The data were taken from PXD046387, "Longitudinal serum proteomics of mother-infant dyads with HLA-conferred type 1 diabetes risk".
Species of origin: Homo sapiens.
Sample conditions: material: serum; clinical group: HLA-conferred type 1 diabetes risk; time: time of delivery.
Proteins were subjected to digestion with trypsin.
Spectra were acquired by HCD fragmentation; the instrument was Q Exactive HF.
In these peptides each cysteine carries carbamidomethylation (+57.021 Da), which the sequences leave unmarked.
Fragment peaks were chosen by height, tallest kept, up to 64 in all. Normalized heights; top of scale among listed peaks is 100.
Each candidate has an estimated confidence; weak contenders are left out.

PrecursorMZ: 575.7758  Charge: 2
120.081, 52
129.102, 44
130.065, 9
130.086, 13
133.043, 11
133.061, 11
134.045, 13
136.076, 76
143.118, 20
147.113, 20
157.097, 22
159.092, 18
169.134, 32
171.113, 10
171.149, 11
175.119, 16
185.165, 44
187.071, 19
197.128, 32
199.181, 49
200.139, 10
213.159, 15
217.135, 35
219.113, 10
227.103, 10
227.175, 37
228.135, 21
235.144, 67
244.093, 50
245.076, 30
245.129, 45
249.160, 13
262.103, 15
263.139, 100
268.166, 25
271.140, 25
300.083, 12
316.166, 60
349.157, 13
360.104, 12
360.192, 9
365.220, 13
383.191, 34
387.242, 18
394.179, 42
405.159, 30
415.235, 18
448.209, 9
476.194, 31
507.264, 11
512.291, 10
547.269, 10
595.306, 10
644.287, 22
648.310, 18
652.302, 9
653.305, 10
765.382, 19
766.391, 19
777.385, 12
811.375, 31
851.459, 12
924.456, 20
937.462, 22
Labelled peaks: 134.05: y1; 262.10: y2; 644.29: y6; 263.14: b2; 394.18: b3; 507.26: b4; 244.09: y2-H2O; 245.08: y2-NH3; 360.10: y3-NH3; 245.13: b2-H2O; 235.14: a2; 268.17: int PVA; 383.19: int PVAD; 136.08: imm. Y
Ranked matches:
* YVMLPVADQD (99%)
Elemental formula: C51H79N11O17S
Monoisotopic mass: 1149.5376 Da
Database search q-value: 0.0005
From protein: Haptoglobin (HP, P00738)
Location: 298-307
Protein's organism: Homo sapiens